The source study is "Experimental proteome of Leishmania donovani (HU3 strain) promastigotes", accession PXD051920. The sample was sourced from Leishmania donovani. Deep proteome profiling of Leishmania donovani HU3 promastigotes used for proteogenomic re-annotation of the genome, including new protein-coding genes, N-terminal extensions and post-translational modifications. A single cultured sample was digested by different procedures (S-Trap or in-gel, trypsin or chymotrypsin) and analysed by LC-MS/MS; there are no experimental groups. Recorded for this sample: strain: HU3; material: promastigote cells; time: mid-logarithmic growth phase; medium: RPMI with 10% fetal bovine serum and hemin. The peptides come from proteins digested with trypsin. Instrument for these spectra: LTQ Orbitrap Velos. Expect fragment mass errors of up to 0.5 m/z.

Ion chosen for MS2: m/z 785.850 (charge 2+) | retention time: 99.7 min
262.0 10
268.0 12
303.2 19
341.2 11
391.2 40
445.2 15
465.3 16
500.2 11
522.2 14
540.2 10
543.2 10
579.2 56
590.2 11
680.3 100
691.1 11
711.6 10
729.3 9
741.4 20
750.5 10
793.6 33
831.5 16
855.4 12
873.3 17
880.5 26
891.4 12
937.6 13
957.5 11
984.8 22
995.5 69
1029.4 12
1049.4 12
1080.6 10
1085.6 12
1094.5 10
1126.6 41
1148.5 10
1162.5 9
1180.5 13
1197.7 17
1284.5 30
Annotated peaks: y6 = 680.3, y9 = 995.5, y5 = 579.2, y10 = 1126.6, y3 = 391.2, y7 = 793.6, y12 = 1284.5, y8 = 880.5, y15-H2O++ = 741.4, b10-H2O = 873.3, y11 = 1197.7, b6 = 445.2, y4 = 522.2, b13 = 1180.5, b10 = 891.4, b12 = 1049.4, y11-H2O++ = 590.2, b8 = 691.1, y15++ = 750.5, b13-H2O = 1162.5
Best candidate: AAGSSAMDSITGMSER
Conf.: almost certain
Next best: n/a
PTMs: none; Chemical formula: C60H103N19O26S2; Calculated mass: 1569.6763 Da; Share of listed intensity explained: 69%; Bond coverage: 11 of 15; Observed mass: 1569.685 Da; Order taken from the database: A2-S4, S14-R16